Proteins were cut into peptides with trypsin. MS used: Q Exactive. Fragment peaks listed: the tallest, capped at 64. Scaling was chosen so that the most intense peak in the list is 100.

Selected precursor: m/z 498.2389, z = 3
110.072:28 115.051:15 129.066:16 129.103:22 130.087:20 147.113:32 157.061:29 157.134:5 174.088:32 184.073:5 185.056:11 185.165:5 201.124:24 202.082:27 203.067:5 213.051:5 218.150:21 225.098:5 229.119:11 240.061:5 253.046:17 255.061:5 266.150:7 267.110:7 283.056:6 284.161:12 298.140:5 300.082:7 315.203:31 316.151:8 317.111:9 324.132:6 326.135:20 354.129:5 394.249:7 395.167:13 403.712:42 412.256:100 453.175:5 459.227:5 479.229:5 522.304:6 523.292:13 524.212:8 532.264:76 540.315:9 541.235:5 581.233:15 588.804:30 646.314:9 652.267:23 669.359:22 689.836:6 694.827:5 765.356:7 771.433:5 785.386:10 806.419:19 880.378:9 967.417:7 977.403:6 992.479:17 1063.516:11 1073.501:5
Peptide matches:
  NSDLAGEHEQPPAK - 99%
Precursor error: -0.3 ppm
Explained intensity: 75%
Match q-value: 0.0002
Neutral mass: 1491.695 Da
Order not fixed by the main ion series: G6-E7
Assigned peaks:
110.072 28 Imm-H
115.051 15 none
129.066 16 int(AG)
129.103 22 y1-H2O
130.087 20 y1-NH3
147.113 32 y1
157.061 29 none
157.134 5 none
174.088 32 a2
184.073 5 b2-H2O
185.056 11 b2-NH3
185.165 5 none
201.124 24 y2-NH3
202.082 27 b2
203.067 5 int(SD)
213.051 5 none
218.150 21 y2
225.098 5 none
229.119 11 int(DL)
240.061 5 none
253.046 17 none
255.061 5 none
266.150 7 int(PPA)
267.110 7 int(EH)
283.056 6 none
284.161 12 none
298.140 5 int(SDL-H2O)
300.082 7 b3-NH3
315.203 31 y3
316.151 8 int(SDL)
317.111 9 b3
324.132 6 int(GEH)
326.135 20 none
354.129 5 none
394.249 7 none
395.167 13 int(HEQ)
403.712 42 y7²⁺
412.256 100 y4
453.175 5 int(GEHE)
459.227 5 y8-H2O²⁺
479.229 5 none
522.304 6 none
523.292 13 y5-NH3
524.212 8 int(EHEQ)
532.264 76 y10²⁺
540.315 9 y5
541.235 5 b10²⁺
581.233 15 none
588.804 30 y11²⁺
646.314 9 y12²⁺
652.267 23 none
669.359 22 y6
689.836 6 y13²⁺
694.827 5 none
765.356 7 none
771.433 5 none
785.386 10 none
806.419 19 y7
880.378 9 none
967.417 7 none
977.403 6 none
992.479 17 y9
1063.516 11 y10
1073.501 5 none